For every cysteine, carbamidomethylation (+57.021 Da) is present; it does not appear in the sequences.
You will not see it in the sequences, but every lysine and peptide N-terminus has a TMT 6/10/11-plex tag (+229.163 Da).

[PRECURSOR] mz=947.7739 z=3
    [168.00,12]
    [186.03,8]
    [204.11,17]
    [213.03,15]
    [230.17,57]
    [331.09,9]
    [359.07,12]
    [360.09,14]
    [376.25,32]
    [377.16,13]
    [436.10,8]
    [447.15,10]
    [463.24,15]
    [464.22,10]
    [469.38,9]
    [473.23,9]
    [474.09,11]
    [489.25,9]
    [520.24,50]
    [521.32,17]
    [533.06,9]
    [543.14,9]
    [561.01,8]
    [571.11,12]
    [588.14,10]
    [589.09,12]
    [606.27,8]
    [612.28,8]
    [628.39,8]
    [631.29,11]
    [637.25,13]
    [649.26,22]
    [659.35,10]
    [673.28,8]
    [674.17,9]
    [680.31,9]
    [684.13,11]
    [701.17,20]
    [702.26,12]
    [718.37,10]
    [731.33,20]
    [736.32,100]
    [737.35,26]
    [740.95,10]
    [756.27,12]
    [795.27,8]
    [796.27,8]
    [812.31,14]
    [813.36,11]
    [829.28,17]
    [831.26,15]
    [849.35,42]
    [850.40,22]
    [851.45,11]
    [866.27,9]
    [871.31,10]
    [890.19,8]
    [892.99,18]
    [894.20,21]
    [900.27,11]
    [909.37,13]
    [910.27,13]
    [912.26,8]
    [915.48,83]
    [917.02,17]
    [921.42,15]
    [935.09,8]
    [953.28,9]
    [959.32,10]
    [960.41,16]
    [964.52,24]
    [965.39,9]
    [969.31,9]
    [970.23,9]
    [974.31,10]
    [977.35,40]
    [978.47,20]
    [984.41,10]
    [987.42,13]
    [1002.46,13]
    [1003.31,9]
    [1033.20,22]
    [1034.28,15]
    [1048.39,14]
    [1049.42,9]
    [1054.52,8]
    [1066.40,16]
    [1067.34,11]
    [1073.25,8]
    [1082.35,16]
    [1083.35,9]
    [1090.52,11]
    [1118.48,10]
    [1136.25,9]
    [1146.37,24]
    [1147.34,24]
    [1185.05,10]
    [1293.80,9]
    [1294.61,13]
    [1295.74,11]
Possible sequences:
1. M(ox)SS(ph)FDASLPDM(ox)NNLQISEGSK, fairly confident, 85%
2. M(ox)S(ph)SFDASLPDM(ox)NNLQISEGSK, doubtful, 15%
Localization is not certain.
Elemental formula: C110[13C]8H192N27[15N]2O45PS2
Calculated mass: 2840.3015 Da
Share of listed intensity explained: 36%
Cleavages seen: 8 of 20
From protein: Protein furry homolog (FRY, Q5TBA9)
Location: 2573-2593
Observed mass: 2840.300 Da
Peak identities (first sequence): 376.25 -> y1 | 463.24 -> y2 | 520.24 -> y3 | 649.26 -> y4 | 736.32 -> y5 | 849.35 -> y6 | 977.35 -> y7 | 1090.52 -> y8 | 795.27 -> b5-H3PO4 | 866.27 -> b6-H3PO4 | 953.28 -> b7-H3PO4 | 1066.40 -> b8-H3PO4 | 1146.37 -> b8-H2O | 436.10 -> a2 | 915.48 -> prec-H3PO4^3+ | 521.32 -> y3 M+1 | 737.35 -> y5 M+1 | 850.40 -> y6 M+1 | 978.47 -> y7 M+1 | 1067.34 -> b8-H3PO4 M+1

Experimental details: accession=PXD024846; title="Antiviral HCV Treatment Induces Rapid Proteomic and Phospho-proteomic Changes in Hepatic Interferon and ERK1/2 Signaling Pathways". Sample source (organism): Homo sapiens. Sample conditions: material: liver biopsy; clinical group: chronic hepatitis C virus infection; treatment: before and after direct-acting antiviral therapy mixed in TMT plex. MS used: Orbitrap Fusion. Expect fragment mass errors of up to 0.5 m/z.